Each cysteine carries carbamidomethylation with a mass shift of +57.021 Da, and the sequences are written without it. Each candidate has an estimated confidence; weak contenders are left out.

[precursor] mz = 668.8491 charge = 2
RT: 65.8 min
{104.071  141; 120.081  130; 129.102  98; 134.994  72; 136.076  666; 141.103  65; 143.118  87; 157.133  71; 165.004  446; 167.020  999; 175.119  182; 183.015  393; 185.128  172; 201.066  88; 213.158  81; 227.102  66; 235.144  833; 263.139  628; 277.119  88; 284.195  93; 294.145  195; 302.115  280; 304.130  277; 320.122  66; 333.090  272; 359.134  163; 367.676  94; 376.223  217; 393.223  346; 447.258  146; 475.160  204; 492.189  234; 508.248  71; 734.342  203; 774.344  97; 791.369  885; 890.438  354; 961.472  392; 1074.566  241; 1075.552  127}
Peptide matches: {"YVLAVGPEDFAR": "99%"}
Modified residues: none; Elemental formula: C62H93N15O18; Calculated mass: 1335.6823 Da; Intensity explained: 58%; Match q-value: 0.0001; Precursor neutral mass: 1335.684 Da; Order not fixed by the main ion series: Y1-V2, P7-E8, F10-A11
Annotated peaks: 175.119 [y1]; 393.223 [y3]; 508.248 [y4]; 734.342 [y6]; 367.676 [y6^2]; 791.369 [y7]; 890.438 [y8]; 961.472 [y9]; 1074.566 [y10]; 263.139 [b2]; 376.223 [b3]; 447.258 [b4]; 774.344 [y7-17]; 235.144 [a2]; 157.133 [internal-LA-28]; 185.128 [internal-LA]; 213.158 [internal-VL]; 227.102 [internal-PE]; 284.195 [internal-VLA]; 120.081 [imm F]; 136.076 [imm Y]

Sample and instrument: Enzyme used for proteolysis: trypsin. For these measurements the instrument was Q Exactive and fragmentation was done by HCD.